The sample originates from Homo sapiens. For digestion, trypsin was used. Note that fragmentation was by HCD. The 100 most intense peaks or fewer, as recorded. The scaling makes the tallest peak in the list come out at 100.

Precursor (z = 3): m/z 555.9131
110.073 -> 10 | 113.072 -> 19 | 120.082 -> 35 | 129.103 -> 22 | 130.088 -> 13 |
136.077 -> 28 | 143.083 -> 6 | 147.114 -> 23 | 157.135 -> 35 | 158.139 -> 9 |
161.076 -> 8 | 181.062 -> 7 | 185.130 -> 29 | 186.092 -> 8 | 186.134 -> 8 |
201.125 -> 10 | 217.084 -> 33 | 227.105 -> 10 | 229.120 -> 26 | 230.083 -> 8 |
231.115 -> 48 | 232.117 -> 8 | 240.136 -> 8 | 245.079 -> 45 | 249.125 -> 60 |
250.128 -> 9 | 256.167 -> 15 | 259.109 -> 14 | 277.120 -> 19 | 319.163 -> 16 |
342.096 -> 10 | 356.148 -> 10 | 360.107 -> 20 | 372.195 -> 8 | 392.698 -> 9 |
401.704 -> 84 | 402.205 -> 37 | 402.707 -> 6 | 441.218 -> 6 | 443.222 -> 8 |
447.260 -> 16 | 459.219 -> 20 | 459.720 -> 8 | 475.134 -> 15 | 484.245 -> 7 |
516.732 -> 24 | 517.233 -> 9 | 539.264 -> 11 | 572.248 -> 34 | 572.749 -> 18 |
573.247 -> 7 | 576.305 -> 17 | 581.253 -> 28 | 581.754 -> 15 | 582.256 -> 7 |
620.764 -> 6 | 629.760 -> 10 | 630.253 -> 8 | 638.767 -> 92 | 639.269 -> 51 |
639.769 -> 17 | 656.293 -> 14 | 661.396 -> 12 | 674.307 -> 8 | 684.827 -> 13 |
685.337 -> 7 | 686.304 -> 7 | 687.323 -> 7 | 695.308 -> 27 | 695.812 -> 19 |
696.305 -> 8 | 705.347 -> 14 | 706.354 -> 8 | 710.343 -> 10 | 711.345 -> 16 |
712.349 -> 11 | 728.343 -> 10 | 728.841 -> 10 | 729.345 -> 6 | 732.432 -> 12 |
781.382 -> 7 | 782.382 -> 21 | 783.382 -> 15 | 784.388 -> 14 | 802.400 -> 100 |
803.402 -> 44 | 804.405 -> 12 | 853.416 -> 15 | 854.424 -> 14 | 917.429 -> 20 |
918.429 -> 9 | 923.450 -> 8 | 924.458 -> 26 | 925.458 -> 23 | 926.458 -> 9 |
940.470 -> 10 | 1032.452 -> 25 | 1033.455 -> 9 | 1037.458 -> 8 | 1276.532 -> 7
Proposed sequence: EFLN(+0.98)EDDPEEKGDK
Probability: 99%
Modifications: deamidation on N4
Theoretical neutral mass: 1664.7053 Da
Precursor error: +7.3 ppm
Matched intensity: 68%
Organism: Homo sapiens
Assignments:
mz,ion
120.082,immonium F
129.103,y1-H2O+
130.088,y1-NH3+
147.114,y1+
201.125,int LN(+0.98)-CO
217.084,int N(+0.98)E-CO
227.105,int PE
229.120,int LN(+0.98)
245.079,int N(+0.98)E
249.125,a2+
250.128,a2+ isotope
259.109,b2-H2O+
277.120,b2+
319.163,y3+
342.096,int N(+0.98)ED-H2O
356.148,int PEE
360.107,int N(+0.98)ED
372.195,b3-H2O+
392.698,y7-H2O++
401.704,y7++
402.205,y7++ isotope
402.707,y7++ 2nd isotope
447.260,y4+
459.219,y8++
459.720,y8++ isotope
475.134,int N(+0.98)EDD
484.245,int PEEK
516.732,y9++
517.233,y9++ isotope
572.248,y10-H2O++
572.749,y10-H2O++ isotope
573.247,y10-H2O++ 2nd isotope
576.305,y5+
581.253,y10++
581.754,y10++ isotope
582.256,y10++ 2nd isotope
629.760,y11-H2O++
630.253,y11-NH3++
638.767,y11++
639.269,y11++ isotope
639.769,y11++ 2nd isotope
656.293,int PEEKGD
686.304,y12-H2O++
695.308,y12++
695.812,y12++ isotope
705.347,y6+
706.354,y6+ isotope
802.400,y7+
803.402,y7+ isotope
804.405,y7+ 2nd isotope
917.429,y8+
918.429,y8+ isotope
1032.452,y9+
1033.455,y9+ isotope
1276.532,y11+